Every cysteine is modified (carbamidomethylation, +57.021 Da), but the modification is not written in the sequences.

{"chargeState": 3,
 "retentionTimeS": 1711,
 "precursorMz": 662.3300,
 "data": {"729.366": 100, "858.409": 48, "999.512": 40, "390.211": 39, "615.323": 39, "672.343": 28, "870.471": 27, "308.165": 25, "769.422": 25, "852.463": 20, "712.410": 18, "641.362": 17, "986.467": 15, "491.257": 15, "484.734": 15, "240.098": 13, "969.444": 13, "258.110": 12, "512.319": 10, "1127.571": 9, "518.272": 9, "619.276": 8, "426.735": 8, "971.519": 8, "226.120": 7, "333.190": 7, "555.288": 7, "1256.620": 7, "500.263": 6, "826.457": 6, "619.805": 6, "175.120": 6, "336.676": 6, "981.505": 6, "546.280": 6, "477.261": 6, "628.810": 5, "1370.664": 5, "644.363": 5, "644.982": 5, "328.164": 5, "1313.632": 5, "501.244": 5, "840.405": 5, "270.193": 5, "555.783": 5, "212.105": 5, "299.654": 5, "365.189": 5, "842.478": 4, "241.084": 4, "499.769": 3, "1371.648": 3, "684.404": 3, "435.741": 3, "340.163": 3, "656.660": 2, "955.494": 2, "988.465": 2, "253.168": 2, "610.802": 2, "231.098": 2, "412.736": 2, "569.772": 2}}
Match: LRIEEAGTEQEGGPQGGTR [99%]
Mass error: +3.6 ppm
Bond coverage: 14 of 18
Protein match: KN motif and ankyrin repeat domain-containing protein 4 (KANK4, Q5T7N3)
Species: Homo sapiens
Precursor neutral mass: 1983.968 Da
Residues whose order the peaks leave open: L1-R2, I3-E4, A6-G7, G17-T18
Peaks accounted for: y1 = 175.120, GGP internal = 212.105, PQ internal = 226.120, TE internal = 231.098, EQ-H2O internal = 240.098, b2-NH3 = 253.168, EQ internal = 258.110, b2 = 270.193, y6-NH3^2 = 299.654, y6^2 = 308.165, y7-NH3^2 = 328.164, y3 = 333.190, y7^2 = 336.676, GGPQ internal = 340.163, y8^2 = 365.189, y4 = 390.211, b8-H2O^2 = 426.735, b8^2 = 435.741, y10-H2O^2 = 484.734, b9-H2O^2 = 491.257, b9^2 = 500.263, y5-NH3 = 501.244, b4 = 512.319, y5 = 518.272, b10-H2O^2 = 555.288, b10-NH3^2 = 555.783, y6 = 615.323, b11-H2O^2 = 619.805, b11^2 = 628.810, b5 = 641.362, precursor-NH3^3 = 656.660, y7 = 672.343, y8 = 729.366, b7 = 769.422, y9-H2O = 840.405, a8 = 842.478, b8-H2O = 852.463, y9 = 858.409, b8 = 870.471, y10-NH3 = 969.444, a9 = 971.519, b9-H2O = 981.505, y10 = 986.467, b9 = 999.512, b10 = 1127.571, b11 = 1256.620, b12 = 1313.632, b13 = 1370.664

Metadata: Sample: Homo sapiens. Fragmented using HCD.